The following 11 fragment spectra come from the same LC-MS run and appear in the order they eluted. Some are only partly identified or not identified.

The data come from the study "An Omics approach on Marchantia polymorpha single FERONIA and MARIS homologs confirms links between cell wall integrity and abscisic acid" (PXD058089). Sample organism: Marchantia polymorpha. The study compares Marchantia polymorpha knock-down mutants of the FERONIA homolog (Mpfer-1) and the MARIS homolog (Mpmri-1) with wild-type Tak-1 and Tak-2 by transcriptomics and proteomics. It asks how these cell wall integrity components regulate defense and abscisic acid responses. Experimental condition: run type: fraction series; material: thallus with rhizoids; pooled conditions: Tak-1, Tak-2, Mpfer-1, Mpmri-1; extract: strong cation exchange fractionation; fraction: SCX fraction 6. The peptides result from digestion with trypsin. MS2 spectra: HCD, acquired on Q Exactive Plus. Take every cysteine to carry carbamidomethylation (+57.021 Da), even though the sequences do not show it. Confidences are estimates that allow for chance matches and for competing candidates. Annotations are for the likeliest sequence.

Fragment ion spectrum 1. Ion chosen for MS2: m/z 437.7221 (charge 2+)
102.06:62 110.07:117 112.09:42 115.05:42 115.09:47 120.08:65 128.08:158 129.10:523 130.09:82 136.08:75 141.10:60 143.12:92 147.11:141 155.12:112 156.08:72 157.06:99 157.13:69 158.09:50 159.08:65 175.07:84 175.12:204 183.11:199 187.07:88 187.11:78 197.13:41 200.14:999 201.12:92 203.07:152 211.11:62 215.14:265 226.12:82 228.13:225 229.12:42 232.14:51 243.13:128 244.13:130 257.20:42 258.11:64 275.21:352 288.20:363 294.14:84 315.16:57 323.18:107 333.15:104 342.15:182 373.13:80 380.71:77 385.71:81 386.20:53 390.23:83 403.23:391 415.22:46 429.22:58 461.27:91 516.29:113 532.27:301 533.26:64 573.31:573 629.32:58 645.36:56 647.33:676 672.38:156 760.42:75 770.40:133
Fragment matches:
m/z 175.12: y1 +R
m/z 232.14: y2 +G
m/z 516.29: y5 +GNI
m/z 573.31: y6 +G
m/z 672.38: y7 +V
m/z 203.07: b2 +SD
m/z 158.09: y1-NH3
m/z 175.07: a2
m/z 112.09: R-NH3 immonium
Peptide matches:
1) SDVGGNIGR	90%
Share of listed intensity explained: 15%; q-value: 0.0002; Source protein: Glycolipid transfer protein domain-containing protein (AXG93_4332s1210, A0A176W3L3)

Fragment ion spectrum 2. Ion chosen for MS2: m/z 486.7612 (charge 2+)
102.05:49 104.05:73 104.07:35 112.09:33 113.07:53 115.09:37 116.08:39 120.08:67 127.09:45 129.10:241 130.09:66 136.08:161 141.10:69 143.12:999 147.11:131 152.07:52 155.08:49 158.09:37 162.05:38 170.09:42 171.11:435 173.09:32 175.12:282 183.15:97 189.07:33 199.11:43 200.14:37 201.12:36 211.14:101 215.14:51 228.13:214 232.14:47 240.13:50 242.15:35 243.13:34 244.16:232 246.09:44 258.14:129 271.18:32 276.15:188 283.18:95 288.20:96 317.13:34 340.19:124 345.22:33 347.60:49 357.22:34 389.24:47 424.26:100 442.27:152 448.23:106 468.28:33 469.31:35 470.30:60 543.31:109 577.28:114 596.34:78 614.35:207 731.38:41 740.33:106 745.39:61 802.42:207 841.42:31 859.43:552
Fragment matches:
m/z 147.11: y1 +K
m/z 244.16: y2 +P
m/z 442.27: y4 +PT
m/z 543.31: y5 +T
m/z 614.35: y6 +A
m/z 745.39: y7 +M
m/z 859.43: y9 +GG
m/z 171.11: b2 +LG
m/z 228.13: b3 +G
m/z 129.10: y1-H2O
m/z 130.09: y1-NH3
m/z 424.26: y4-H2O
m/z 596.34: y6-H2O
m/z 841.42: y9-H2O
m/z 143.12: a2
m/z 200.14: a3
m/z 155.08: AT-H2O internal
m/z 173.09: AT internal
m/z 189.07: GM internal
m/z 199.11: TP internal
m/z 246.09: GGM internal
m/z 317.13: GGMA internal
m/z 104.05: M immonium
Peptide matches:
1) LGGMATPTPK	99%
Share of listed intensity explained: 57%; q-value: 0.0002

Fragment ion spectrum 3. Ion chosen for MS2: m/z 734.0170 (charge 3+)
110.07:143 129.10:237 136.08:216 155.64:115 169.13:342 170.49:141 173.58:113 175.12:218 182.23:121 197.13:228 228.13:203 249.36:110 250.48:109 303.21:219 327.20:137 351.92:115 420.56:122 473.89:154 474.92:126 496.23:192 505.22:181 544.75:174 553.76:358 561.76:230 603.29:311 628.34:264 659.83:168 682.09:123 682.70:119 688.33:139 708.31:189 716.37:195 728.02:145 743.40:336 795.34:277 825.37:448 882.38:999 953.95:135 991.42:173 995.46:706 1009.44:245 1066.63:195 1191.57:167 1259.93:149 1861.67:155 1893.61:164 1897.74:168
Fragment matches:
m/z 708.31: y7
m/z 795.34: y8 +S
m/z 882.38: y9 +S
m/z 995.46: y10 +L
m/z 1191.57: y12 +PV
m/z 688.33: y14^2+ +PS
m/z 825.37: b7
m/z 1009.44: b9 +PS
m/z 505.22: b9^2+
m/z 553.76: b10^2+ +P
m/z 603.29: b11^2+ +V
m/z 659.83: b12^2+ +L
m/z 129.10: y1-H2O
m/z 991.42: b9-H2O
m/z 496.23: b9-H2O^2+
m/z 544.75: b10-H2O^2+
m/z 728.02: precursor-H2O^3+
m/z 169.13: PV-CO internal
m/z 197.13: PV internal
m/z 110.07: H immonium
Peptide matches:
1) KDDHSELPSPVLSSSNDSASK	45%
2) KDDHSEIPSPVLSSSNDSASK	45%
These differ only by I and L, which have the same mass.

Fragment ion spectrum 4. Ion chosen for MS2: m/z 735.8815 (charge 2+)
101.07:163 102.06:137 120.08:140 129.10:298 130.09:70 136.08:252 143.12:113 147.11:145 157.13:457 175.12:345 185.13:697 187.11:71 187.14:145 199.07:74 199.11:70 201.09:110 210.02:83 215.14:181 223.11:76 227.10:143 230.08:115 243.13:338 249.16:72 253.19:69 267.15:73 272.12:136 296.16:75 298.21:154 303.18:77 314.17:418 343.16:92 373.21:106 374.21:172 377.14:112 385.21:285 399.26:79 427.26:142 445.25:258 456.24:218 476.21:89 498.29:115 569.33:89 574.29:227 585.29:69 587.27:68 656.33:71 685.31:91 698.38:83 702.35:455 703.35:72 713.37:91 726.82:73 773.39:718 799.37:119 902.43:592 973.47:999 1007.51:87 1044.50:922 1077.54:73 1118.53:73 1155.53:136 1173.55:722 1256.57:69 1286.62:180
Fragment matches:
m/z 175.12: y1 +R
m/z 303.18: y2 +Q
m/z 374.21: y3 +A
m/z 445.25: y4 +A
m/z 574.29: y5 +E
m/z 702.35: y6 +Q
m/z 773.39: y7 +A
m/z 902.43: y8 +E
m/z 973.47: y9 +A
m/z 1044.50: y10 +A
m/z 1173.55: y11 +E
m/z 1286.62: y12 +I
m/z 185.13: b2 +LA
m/z 298.21: b3 +I
m/z 427.26: b4 +E
m/z 498.29: b5 +A
m/z 569.33: b6 +A
m/z 698.38: b7 +E
m/z 1155.53: y11-H2O
m/z 157.13: a2
m/z 399.26: a4
m/z 201.09: EA internal
m/z 215.14: IE-CO internal
m/z 243.13: IE internal
m/z 272.12: EAA internal
m/z 296.16: AIE-H2O internal
m/z 314.17: AIE internal
m/z 343.16: AAEA internal
m/z 385.21: AIEA internal
m/z 101.07: Q immonium
m/z 102.06: E immonium
Peptide matches:
1) LAIEAAEAQEAAQR	99%
Share of listed intensity explained: 73%; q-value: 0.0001; Source protein: Uncharacterized protein (AXG93_2818s1330, A0A176VZ20)

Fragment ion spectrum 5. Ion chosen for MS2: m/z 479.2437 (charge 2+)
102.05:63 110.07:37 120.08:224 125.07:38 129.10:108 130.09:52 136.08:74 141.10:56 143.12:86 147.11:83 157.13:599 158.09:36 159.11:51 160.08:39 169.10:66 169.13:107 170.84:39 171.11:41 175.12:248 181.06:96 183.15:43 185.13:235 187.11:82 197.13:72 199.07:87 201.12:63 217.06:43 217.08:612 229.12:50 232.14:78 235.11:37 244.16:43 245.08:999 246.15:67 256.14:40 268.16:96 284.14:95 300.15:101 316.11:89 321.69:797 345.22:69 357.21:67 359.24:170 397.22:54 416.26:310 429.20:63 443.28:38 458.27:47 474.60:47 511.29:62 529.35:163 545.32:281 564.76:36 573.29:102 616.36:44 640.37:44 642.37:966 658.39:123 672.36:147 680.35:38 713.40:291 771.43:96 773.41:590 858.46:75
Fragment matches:
m/z 175.12: y1 +R
m/z 246.15: y2 +A
m/z 359.24: y3 +L
m/z 545.32: y4 +W
m/z 642.37: y5 +P
m/z 321.69: y5^2+
m/z 713.40: y6 +A
m/z 357.21: y6^2+
m/z 245.08: b2 +DE
m/z 316.11: b3 +A
m/z 158.09: y1-NH3
m/z 217.08: a2
m/z 141.10: AP-CO internal
m/z 157.13: LA-CO internal
m/z 169.10: AP internal
m/z 185.13: LA internal
m/z 256.14: PW-CO internal
m/z 284.14: PW internal
m/z 397.22: PWL internal
m/z 102.05: E immonium
Peptide matches:
1) DEAPWLAR	99%
Share of listed intensity explained: 60%; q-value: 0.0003

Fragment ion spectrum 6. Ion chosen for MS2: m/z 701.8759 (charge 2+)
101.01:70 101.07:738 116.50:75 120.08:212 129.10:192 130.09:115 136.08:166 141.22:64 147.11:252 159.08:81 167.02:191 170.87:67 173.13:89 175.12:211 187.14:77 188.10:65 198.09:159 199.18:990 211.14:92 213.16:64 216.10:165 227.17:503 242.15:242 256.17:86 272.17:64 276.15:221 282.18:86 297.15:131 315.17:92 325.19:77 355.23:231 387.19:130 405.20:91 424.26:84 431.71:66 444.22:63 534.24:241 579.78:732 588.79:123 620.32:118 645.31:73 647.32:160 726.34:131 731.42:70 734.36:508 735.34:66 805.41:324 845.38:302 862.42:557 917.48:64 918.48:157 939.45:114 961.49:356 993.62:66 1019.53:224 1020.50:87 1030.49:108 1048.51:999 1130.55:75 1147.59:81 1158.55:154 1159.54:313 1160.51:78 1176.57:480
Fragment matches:
m/z 147.11: y1 +K
m/z 276.15: y2 +E
m/z 405.20: y3 +E
m/z 534.24: y4 +E
m/z 647.32: y5 +L
m/z 734.36: y6 +S
m/z 862.42: y7 +Q
m/z 431.71: y7^2+
m/z 961.49: y8 +V
m/z 1048.51: y9 +S
m/z 1176.57: y10 +Q
m/z 588.79: y10^2+
m/z 227.17: b2 +LL
m/z 355.23: b3 +Q
m/z 129.10: y1-H2O
m/z 130.09: y1-NH3
m/z 387.19: y3-H2O
m/z 845.38: y7-NH3
m/z 1030.49: y9-H2O
m/z 1158.55: y10-H2O
m/z 1159.54: y10-NH3
m/z 579.78: y10-H2O^2+
m/z 424.26: b4-H2O
m/z 199.18: a2
m/z 188.10: QS-CO internal
m/z 198.09: QS-H2O internal
m/z 216.10: QS internal
m/z 242.15: LQ internal
m/z 297.15: QSV-H2O internal
m/z 315.17: QSV internal
m/z 101.07: Q immonium
Peptide matches:
1) LLQSVQSLEEEK	99%
Share of listed intensity explained: 73%; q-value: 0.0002

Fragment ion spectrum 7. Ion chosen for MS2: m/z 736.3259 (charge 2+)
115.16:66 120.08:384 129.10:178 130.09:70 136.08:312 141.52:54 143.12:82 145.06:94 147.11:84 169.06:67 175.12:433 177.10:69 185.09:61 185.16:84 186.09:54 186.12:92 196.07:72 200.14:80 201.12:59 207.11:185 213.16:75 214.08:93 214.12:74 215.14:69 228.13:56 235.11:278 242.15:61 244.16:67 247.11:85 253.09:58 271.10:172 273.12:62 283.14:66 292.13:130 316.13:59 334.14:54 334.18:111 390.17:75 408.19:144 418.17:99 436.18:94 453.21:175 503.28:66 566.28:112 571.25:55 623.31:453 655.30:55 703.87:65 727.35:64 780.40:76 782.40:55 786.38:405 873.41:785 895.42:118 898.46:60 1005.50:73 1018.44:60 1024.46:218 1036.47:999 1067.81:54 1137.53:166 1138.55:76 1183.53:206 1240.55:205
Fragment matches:
m/z 175.12: y1 +R
m/z 453.21: y3 +YD
m/z 623.31: y5 +GI
m/z 786.38: y6 +Y
m/z 873.41: y7 +S
m/z 1036.47: y8 +Y
m/z 1183.53: y9 +F
m/z 1240.55: y10 +G
m/z 145.06: b2 +GS
m/z 436.18: b5 +SGF
m/z 273.12: y2-NH3
m/z 655.30: y11-H2O^2+
m/z 214.08: b3-H2O
m/z 271.10: b4-H2O
m/z 418.17: b5-H2O
m/z 408.19: a5
m/z 292.13: SGF internal
m/z 334.18: YGI internal
m/z 120.08: F immonium
m/z 136.08: Y immonium
Peptide matches:
1) GSSGFYSYGIYDR	99%
Share of listed intensity explained: 59%; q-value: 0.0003; Source protein: rhamnogalacturonan endolyase (AXG93_731s1150, A0A176VQJ8)

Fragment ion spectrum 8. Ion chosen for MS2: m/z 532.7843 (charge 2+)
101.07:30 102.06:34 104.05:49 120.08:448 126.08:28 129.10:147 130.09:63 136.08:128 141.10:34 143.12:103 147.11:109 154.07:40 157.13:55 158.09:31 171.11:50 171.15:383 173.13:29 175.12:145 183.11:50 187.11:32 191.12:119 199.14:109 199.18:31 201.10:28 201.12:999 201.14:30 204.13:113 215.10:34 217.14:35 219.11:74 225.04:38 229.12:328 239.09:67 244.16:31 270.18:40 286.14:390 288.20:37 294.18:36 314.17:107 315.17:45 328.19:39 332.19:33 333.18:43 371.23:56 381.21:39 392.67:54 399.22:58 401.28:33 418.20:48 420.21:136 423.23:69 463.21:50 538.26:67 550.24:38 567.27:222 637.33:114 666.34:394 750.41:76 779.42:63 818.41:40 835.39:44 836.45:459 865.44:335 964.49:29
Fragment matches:
m/z 147.11: y1 +K
m/z 204.13: y2 +G
m/z 333.18: y3 +E
m/z 420.21: y4 +S
m/z 567.27: y5 +F
m/z 666.34: y6 +V
m/z 779.42: y7 +I
m/z 836.45: y8 +G
m/z 229.12: b2 +DL
m/z 286.14: b3 +G
m/z 399.22: b4 +I
m/z 129.10: y1-H2O
m/z 130.09: y1-NH3
m/z 187.11: y2-NH3
m/z 315.17: y3-H2O
m/z 381.21: b4-H2O
m/z 201.12: a2
m/z 371.23: a4
m/z 143.12: LG-CO internal
m/z 171.11: LG internal
m/z 270.18: GIV internal
m/z 102.06: E immonium
m/z 120.08: F immonium
Peptide matches:
1) DLGIVFSEGK	99%
Share of listed intensity explained: 61%; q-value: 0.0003; Source protein: L-threonate dehydrogenase (AXG93_4888s1040, A0A176VKK1)
Likely interfering peptide: VVDIVDTFR (2+, m/z 532.29): y1 175.12, b2 199.14, b3 314.17, y3 423.23, y4 538.26, y5 637.33, y6 750.41, y7 865.44

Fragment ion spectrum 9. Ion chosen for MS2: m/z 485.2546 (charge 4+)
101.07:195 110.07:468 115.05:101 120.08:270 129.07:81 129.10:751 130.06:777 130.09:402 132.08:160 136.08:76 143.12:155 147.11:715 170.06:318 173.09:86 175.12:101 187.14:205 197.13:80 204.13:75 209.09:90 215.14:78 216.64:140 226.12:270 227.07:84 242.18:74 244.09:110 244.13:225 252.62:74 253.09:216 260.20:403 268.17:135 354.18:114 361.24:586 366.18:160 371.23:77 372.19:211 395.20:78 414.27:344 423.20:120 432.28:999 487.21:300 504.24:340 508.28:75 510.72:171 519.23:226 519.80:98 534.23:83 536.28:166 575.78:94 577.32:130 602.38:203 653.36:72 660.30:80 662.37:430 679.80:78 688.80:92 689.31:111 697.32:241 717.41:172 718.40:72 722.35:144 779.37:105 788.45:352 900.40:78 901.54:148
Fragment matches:
m/z 147.11: y1 +K
m/z 260.20: y2 +L
m/z 361.24: y3 +T
m/z 432.28: y4 +A
m/z 216.64: y4^2+
m/z 602.38: y6 +GL
m/z 717.41: y7 +D
m/z 788.45: y8 +A
m/z 901.54: y9 +I
m/z 519.80: y10^2+ +H
m/z 662.37: y13^2+ +GLD
m/z 244.13: b2 +DK
m/z 372.19: b3 +Q
m/z 487.21: b4 +D
m/z 900.40: b8
m/z 519.23: b9^2+ +H
m/z 575.78: b10^2+ +I
m/z 697.32: b13^2+ +ADG
m/z 129.10: y1-H2O
m/z 130.09: y1-NH3
m/z 242.18: y2-H2O
m/z 414.27: y4-H2O
m/z 653.36: y13-H2O^2+
m/z 226.12: b2-H2O
m/z 354.18: b3-H2O
m/z 510.72: b9-NH3^2+
m/z 660.30: b12-NH3^2+
m/z 688.80: b13-NH3^2+
m/z 173.09: AT internal
m/z 187.14: TL-CO internal
m/z 197.13: TL-H2O internal
m/z 215.14: TL internal
m/z 244.09: QD internal
m/z 253.09: DH internal
m/z 366.18: LDH internal
m/z 423.20: GLDH internal
m/z 101.07: Q immonium
m/z 110.07: H immonium
m/z 689.31: b13-NH3^2+ isotope
Peptide matches:
1) DKQDQGLDHIADGLATLK	99%
Share of listed intensity explained: 72%; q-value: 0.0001

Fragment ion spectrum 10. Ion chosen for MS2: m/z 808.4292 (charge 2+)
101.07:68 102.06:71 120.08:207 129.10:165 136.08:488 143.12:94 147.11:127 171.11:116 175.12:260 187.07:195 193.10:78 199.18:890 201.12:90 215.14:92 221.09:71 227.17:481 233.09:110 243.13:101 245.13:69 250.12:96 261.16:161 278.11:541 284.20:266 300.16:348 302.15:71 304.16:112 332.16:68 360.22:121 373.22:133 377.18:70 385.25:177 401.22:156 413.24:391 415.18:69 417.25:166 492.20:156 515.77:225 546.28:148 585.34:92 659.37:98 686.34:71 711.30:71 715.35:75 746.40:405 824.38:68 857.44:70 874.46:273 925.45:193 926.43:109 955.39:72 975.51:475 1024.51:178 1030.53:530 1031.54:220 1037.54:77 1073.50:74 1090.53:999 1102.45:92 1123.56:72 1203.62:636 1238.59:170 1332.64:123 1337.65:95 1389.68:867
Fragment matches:
m/z 175.12: y1 +R
m/z 304.16: y2 +E
m/z 417.25: y3 +I
m/z 659.37: y5 +LE
m/z 746.40: y6 +S
m/z 874.46: y7 +Q
m/z 975.51: y8 +T
m/z 1090.53: y9 +D
m/z 1203.62: y10 +I
m/z 1389.68: y12 +GE
m/z 227.17: b2 +LL
m/z 284.20: b3 +G
m/z 413.24: b4 +E
m/z 857.44: y7-NH3
m/z 1073.50: y9-NH3
m/z 686.34: y12-H2O^2+
m/z 199.18: a2
m/z 385.25: a4
m/z 143.12: LG-CO internal
m/z 171.11: LG internal
m/z 187.07: GE internal
m/z 201.12: SL internal
m/z 215.14: EI-CO internal
m/z 243.13: EI internal
m/z 300.16: LGE internal
m/z 415.18: GEID internal
m/z 101.07: Q immonium
m/z 102.06: E immonium
Peptide matches:
1) LLGEIDTQSLEIER	99%
Share of listed intensity explained: 59%; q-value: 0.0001
Likely interfering peptide: YNVDVVCEYIVNK (2+, m/z 807.90): y1 147.11, y2 261.16, b2 278.11, y3 360.22, b3 377.18, b4 492.20, y8 1024.51

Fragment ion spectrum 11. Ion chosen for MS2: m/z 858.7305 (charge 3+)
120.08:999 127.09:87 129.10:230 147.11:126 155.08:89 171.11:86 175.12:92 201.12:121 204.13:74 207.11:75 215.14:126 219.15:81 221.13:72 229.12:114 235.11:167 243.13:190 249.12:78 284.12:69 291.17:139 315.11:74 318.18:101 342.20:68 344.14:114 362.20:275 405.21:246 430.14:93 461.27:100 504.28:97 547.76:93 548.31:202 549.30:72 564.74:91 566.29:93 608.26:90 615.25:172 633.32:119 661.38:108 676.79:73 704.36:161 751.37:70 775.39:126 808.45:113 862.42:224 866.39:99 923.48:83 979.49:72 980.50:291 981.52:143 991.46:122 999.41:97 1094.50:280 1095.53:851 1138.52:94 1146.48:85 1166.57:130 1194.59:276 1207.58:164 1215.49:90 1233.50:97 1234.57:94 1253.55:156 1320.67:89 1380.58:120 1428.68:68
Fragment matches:
m/z 147.11: y1 +K
m/z 204.13: y2 +G
m/z 291.17: y3 +S
m/z 362.20: y4 +A
m/z 461.27: y5 +V
m/z 548.31: y6 +S
m/z 661.38: y7 +L
m/z 808.45: y8 +F
m/z 923.48: y9 +D
m/z 980.50: y10 +G
m/z 1095.53: y11 +D
m/z 1194.59: y12 +V
m/z 1428.68: y14 +SF
m/z 155.08: b2 +GP
m/z 315.11: b3 +C
m/z 430.14: b4 +D
m/z 615.25: b6 +GK
m/z 999.41: b10
m/z 1146.48: b11 +F
m/z 1233.50: b12 +S
m/z 1380.58: b13 +F
m/z 129.10: y1-H2O
m/z 564.74: b11-H2O^2+
m/z 1215.49: b12-H2O
m/z 608.26: b12-H2O^2+
m/z 127.09: a2
m/z 171.11: VA internal
m/z 201.12: LS internal
m/z 207.11: FS-CO internal
m/z 221.13: TF-CO internal
m/z 235.11: FS internal
m/z 249.12: TF internal
m/z 284.12: PDA internal
m/z 120.08: F immonium
Peptide matches:
1) GPCDGKPDATFSFVDGDFLSVASGK	99%
Share of listed intensity explained: 61%; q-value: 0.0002